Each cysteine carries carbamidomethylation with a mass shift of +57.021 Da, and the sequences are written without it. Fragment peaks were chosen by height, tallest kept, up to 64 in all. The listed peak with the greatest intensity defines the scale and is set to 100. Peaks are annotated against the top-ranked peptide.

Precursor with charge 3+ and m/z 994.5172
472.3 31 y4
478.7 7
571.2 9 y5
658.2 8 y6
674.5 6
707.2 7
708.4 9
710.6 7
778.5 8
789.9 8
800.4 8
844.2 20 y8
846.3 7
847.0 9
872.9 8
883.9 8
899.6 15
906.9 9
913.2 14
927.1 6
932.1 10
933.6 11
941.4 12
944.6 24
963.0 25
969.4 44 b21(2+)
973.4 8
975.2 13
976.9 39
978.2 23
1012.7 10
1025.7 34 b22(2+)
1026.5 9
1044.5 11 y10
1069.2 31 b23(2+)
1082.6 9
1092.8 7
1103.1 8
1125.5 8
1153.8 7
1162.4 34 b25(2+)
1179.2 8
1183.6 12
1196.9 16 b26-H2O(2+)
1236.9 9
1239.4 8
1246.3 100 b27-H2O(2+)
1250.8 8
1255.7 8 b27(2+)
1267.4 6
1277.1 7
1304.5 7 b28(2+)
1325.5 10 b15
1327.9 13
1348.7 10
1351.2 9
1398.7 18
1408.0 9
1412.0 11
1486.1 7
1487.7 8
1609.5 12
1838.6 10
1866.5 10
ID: GASIPIDGTIASGQGLIDEAAISGESVPVEK - about even
Neutral mass: 2980.530 Da

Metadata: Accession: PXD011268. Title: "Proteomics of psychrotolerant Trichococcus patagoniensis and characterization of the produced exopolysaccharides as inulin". In terms of species, the sample is from Trichococcus patagoniensis. Recorded for this sample: strain: DSM 18806T; material: cells; treatment: growth at 30 °C; extract: French press lysate, in-gel tryptic digest; fraction: gel slice a. For digestion, trypsin was used. Run on LTQ Orbitrap, fragmented with CID. The fragment scans are low resolution (about ±0.5 m/z).